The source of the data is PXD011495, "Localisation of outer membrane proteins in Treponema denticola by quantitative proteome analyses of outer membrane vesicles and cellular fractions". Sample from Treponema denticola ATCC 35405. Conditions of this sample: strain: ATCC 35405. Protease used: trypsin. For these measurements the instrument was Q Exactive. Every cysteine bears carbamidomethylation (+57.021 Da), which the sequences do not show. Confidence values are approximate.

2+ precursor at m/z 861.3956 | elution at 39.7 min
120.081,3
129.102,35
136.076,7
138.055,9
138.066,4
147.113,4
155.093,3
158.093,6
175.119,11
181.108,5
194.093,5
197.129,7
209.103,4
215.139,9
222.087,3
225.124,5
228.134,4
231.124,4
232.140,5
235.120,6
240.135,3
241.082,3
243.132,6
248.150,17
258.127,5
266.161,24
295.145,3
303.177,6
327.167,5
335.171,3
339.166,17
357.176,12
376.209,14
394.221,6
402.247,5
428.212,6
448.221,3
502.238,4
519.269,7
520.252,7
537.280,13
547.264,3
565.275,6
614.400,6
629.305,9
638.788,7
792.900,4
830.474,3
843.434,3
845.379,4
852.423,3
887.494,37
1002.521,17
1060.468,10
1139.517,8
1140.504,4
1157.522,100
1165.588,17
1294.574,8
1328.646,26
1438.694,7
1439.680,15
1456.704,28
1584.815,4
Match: EINAHPSQSEYSFGR (99%)
Modified residues: none
Chemical formula: C74H108N22O26
Matched intensity: 41%
Observed mass: 1720.777 Da
Residues whose order the peaks leave open: E1-I2, S7-Q8, S9-E10, Y11-F13
Peak annotations:
120.081,3 Imm-F
129.102,35 ?
136.076,7 Imm-Y
138.055,9 ?
138.066,4 ?
147.113,4 ?
155.093,3 ?
158.093,6 y1-NH3
175.119,11 y1
181.108,5 ?
194.093,5 ?
197.129,7 ?
209.103,4 ?
215.139,9 a2
222.087,3 ?
225.124,5 b2-H2O
228.134,4 ?
231.124,4 ?
232.140,5 y2
235.120,6 ?
240.135,3 ?
241.082,3 ?
243.132,6 b2
248.150,17 ?
258.127,5 ?
266.161,24 ?
295.145,3 ?
303.177,6 ?
327.167,5 ?
335.171,3 ?
339.166,17 b3-H2O
357.176,12 b3
376.209,14 ?
394.221,6 ?
402.247,5 ?
428.212,6 b4
448.221,3 ?
502.238,4 ?
519.269,7 ?
520.252,7 ?
537.280,13 a5
547.264,3 b5-H2O
565.275,6 b5
614.400,6 ?
629.305,9 y5
638.788,7 y11-H2O²⁺
792.900,4 ?
830.474,3 ?
843.434,3 ?
845.379,4 y7
852.423,3 ?
887.494,37 ?
1002.521,17 ?
1060.468,10 y9
1139.517,8 y10-H2O
1140.504,4 y10-NH3
1157.522,100 y10
1165.588,17 ?
1294.574,8 y11
1328.646,26 ?
1438.694,7 ?
1439.680,15 ?
1456.704,28 ?
1584.815,4 ?
Looks chimeric with: HKQYYDGSEIVVAGR [z=2] - b2 266.161, y3 303.177, b3 394.221, y4 402.247, y6 614.400, y8 830.474, y9 887.494, y10 1002.521, y11 1165.588, y12 1328.646, y13 1456.704